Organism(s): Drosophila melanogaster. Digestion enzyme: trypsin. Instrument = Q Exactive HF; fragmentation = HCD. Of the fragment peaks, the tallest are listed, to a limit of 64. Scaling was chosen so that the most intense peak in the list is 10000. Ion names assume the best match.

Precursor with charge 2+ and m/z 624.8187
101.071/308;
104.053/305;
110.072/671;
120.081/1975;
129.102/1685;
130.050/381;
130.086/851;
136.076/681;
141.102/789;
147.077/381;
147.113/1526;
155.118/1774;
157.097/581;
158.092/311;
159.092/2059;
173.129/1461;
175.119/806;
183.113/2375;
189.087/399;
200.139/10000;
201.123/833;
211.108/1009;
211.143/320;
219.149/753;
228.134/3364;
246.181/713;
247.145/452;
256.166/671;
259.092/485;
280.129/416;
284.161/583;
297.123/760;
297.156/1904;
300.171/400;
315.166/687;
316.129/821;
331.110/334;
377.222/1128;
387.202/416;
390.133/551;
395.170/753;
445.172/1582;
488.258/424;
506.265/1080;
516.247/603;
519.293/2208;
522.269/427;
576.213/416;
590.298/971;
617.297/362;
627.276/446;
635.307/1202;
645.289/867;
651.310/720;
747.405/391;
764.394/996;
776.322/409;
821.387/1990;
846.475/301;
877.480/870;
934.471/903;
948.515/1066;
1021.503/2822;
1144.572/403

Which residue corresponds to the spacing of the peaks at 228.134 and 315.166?
It works out to 87.032, which fits serine (S) (residue mass 87.032).

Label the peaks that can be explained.
147.113 (y1), 246.181 (y2), 377.222 (y3), 506.265 (y4), 635.307 (y5), 821.387 (y6), 934.471 (y7), 1021.503 (y8), 228.134 (b2), 315.166 (b3), 129.102 (y1-H2O), 130.086 (y1-NH3), 488.258 (y4-H2O), 617.297 (y5-H2O), 211.108 (b2-NH3), 297.156 (b3-H2O), 200.139 (a2), 173.129 (LS-CO internal), 183.113 (LS-H2O internal), 201.123 (LS internal), 259.092 (EE internal), 300.171 (LW internal), 316.129 (WE internal), 387.202 (SLW internal), 390.133 (EEM internal), 445.172 (WEE internal), 516.247 (SLWE internal), 576.213 (WEEM internal), 104.053 (Imm-M), 159.092 (Imm-W)

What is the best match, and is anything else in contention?
NLSLWEEMVK (0.99)

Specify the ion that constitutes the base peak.
The signal at m/z 200.139 is annotated a2: the first 2 residues (NL), charge 1+, minus CO.

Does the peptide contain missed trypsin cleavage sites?
Count: 0.

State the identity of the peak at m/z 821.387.
m/z 821.387 is y6: the last 6 residues (WEEMVK), charge 1+.

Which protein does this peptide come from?
Bifunctional glutamate/proline--tRNA ligase (GluProRS, P28668), residues 325 to 334.